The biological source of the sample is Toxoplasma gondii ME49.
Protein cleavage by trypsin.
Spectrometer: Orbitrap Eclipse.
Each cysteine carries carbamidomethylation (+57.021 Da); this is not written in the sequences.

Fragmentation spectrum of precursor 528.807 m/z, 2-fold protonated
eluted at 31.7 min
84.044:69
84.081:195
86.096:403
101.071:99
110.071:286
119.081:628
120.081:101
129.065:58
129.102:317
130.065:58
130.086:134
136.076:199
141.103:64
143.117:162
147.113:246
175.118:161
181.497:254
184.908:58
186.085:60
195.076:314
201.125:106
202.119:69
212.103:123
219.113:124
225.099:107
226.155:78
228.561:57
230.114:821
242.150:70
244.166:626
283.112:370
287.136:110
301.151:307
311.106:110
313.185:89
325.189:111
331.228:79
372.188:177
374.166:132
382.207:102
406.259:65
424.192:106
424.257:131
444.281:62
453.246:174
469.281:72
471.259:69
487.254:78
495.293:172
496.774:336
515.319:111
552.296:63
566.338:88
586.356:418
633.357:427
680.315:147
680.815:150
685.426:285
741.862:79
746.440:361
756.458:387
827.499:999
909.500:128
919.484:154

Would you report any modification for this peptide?
None.

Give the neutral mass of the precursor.
(m/z − 1.00728) × 2 = 1055.599 Da.

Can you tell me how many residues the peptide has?
Length: 11 residues.

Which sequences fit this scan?
  TQAAVAASLPK (99%)

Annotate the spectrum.
m/z 84.04: imm(Q-NH3)
m/z 84.08: imm(K-NH3)
m/z 86.10: imm(L/I)
m/z 101.07: imm(Q)
m/z 129.10: y1-H2O+
m/z 130.09: y1-NH3+
m/z 147.11: y1+
m/z 201.13: int. SL
m/z 202.12: a2+
m/z 212.10: b2-H2O+
m/z 226.16: y2-H2O+
m/z 230.11: b2+
m/z 242.15: int. AAV
m/z 244.17: y2+
m/z 301.15: b3+
m/z 313.19: int. AAVA
m/z 372.19: b4+
m/z 444.28: y4+
m/z 453.25: b5-H2O+
m/z 469.28: y10-H2O++
m/z 471.26: b5+
m/z 515.32: y5+
m/z 586.36: y6+
m/z 685.43: y7+
m/z 756.46: y8+
m/z 827.50: y9+

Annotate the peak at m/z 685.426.
The ion y7+ accounts for m/z 685.426: the last 7 residues (VAASLPK), charge 1+.

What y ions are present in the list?
y1, y2, y4, y5, y6, y7, y8 and y9.

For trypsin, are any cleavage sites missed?
No missed cleavages.

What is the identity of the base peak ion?
That's y9+ at m/z 827.499, in other words the last 9 residues (AAVAASLPK), charge 1+.